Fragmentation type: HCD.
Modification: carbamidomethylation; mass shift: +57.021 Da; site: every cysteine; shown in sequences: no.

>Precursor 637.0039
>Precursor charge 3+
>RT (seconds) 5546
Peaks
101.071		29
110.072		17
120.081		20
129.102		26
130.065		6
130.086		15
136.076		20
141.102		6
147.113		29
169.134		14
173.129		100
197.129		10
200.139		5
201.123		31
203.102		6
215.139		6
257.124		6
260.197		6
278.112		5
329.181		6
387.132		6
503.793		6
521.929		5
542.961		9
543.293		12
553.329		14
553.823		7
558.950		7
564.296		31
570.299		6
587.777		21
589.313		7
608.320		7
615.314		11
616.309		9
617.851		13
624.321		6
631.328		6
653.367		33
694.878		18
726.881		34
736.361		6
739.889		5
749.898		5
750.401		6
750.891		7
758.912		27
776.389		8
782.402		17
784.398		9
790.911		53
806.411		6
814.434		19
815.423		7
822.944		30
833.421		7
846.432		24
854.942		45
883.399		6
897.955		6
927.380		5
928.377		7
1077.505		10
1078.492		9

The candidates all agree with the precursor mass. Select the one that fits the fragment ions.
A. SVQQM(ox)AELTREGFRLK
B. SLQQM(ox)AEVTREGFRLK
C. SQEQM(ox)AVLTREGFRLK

B, namely SLQQM(ox)AEVTREGFRLK.

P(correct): 99%
Peak identities: 101.071: immonium Q, 120.081: immonium F, 129.102: y1-H2O, 130.086: y1-NH3, 147.113: y1, 173.129: a2, 200.139: y3-NH3(2+), 201.123: b2, 257.124: int QQ, 260.197: y2, 329.181: b3, 503.793: y8(2+), 553.329: y9(2+), 570.299: y14(3+), 617.851: y10(2+), 631.328: p-NH3(3+), 653.367: y11(2+), 726.881: y12(2+), 758.912: y13-CH4SO(2+), 782.402: y13-NH3(2+), 790.911: y13(2+), 822.944: y14-CH4SO(2+), 846.432: y14-NH3(2+), 854.942: y14(2+)